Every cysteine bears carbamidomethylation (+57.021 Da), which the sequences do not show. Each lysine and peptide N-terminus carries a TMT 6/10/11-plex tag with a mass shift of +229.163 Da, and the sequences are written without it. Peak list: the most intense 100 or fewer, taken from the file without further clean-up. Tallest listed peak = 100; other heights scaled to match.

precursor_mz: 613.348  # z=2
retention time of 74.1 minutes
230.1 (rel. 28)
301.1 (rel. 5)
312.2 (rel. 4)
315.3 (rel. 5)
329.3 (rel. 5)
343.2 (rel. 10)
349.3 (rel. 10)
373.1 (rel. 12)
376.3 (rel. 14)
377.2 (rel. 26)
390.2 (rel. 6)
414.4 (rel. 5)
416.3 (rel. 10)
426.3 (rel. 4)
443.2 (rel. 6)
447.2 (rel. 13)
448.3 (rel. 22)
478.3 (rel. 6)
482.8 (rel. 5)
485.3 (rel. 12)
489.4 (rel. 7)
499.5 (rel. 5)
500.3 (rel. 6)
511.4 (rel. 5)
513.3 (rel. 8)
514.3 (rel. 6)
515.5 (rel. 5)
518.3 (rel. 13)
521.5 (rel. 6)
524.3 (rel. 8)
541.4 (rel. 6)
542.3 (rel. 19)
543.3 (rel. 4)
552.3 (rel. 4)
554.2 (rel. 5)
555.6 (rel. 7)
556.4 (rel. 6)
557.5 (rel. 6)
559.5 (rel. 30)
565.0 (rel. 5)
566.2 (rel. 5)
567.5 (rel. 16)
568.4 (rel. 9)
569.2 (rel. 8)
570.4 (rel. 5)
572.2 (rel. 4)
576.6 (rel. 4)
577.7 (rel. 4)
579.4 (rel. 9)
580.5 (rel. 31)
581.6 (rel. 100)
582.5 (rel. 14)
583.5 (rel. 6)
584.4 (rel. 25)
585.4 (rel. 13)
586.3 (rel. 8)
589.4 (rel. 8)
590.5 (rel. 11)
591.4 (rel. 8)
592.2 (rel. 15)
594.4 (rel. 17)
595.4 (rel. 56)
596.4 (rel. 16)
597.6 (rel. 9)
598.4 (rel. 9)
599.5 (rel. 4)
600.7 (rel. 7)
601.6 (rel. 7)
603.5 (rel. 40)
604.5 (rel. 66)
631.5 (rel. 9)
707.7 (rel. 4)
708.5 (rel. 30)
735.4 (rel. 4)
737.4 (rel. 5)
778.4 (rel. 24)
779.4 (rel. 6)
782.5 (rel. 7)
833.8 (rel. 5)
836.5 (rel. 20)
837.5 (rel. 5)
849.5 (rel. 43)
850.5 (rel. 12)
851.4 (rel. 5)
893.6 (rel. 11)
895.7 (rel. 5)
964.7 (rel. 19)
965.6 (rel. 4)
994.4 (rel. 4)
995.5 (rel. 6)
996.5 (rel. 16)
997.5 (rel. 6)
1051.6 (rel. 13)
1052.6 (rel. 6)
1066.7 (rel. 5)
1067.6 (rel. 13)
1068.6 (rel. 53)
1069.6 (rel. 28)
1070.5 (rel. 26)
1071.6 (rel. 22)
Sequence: FAFIQGASR
Conf.: 99%
PTMs: only the fixed ones
Elemental formula: C54[13C]4H89N14[15N]O14
Measured neutral mass: 1224.681 Da
Order not shown by the fragments: none
Fragment matches:
  390.2 y4
  518.3 y5 +Q
  631.5 y6 +I
  778.4 y7 +F
  849.5 y8 +A
  377.2 b1 +F
  448.3 b2 +A
  595.4 b3 +F
  708.5 b4 +I
  836.5 b5 +Q
  893.6 b6 +G
  964.7 b7 +A
  1051.6 b8 +S
  315.3 y3-18
  500.3 y5-18
  349.3 a1
  567.5 a3
  604.5 prec-18(2+)
  596.4 b3+i
  779.4 y7+i
  837.5 b5+i
  850.5 y8+i
  965.6 b7+i
  1052.6 b8+i

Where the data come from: organism=Synechococcus elongatus PCC 7942 = FACHB-805. Recorded for this sample: strain: PCC 7942; time: dusk; extract: insoluble pellet fraction. Protease used: trypsin. MS/MS on Orbitrap Fusion Lumos, fragmentation by CID. Fragment masses are of low resolution, good to about 0.5 m/z.